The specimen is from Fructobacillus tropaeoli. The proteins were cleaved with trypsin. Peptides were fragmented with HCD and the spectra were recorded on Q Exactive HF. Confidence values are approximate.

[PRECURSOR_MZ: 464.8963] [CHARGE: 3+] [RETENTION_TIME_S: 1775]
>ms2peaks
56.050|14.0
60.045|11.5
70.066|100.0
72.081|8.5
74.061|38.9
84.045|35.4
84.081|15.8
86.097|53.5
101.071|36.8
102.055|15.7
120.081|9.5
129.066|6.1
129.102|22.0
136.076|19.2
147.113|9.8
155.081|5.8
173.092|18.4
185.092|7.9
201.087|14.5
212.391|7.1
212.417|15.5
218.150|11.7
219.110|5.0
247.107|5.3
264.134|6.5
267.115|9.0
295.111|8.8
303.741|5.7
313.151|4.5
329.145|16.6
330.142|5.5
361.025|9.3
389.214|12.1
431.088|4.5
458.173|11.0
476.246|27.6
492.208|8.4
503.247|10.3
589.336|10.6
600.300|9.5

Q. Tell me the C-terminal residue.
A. Lysine, i.e. K.

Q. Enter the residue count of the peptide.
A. 13 residues in total.

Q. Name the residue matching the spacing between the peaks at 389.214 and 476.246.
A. Observed difference: 87.032. Matching residue: serine (S). Residue mass: 87.032.

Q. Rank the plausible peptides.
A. AEQYPSQLSGGQK
Assignment confidence: firm

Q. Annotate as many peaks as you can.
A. S immonium 60.05 | P immonium 70.07 | y1^2 74.06 | E-H2O immonium 84.05 | K-NH3 immonium 84.08 | L/I immonium 86.10 | Q immonium 101.07 | E immonium 102.06 | y1-H2O 129.10 | Y immonium 136.08 | y1 147.11 | a2 173.09 | internal-PS 185.09 | b2 201.09 | internal-PSQ 313.15 | b3 329.15 | internal-SGGQ 330.14 | y4 389.21 | y5 476.25 | b4 492.21 | y6 589.34

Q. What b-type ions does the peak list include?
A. b2, b3 and b4.

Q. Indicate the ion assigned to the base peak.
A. You are looking at P immonium at m/z 70.066, which corresponds to the immonium ion of proline.

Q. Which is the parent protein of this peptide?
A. Methionine import ATP-binding protein MetN (FTRO_0060660, A0A3F3HBZ6), residues 156 to 168 (not unique: other genes encoding it, 1).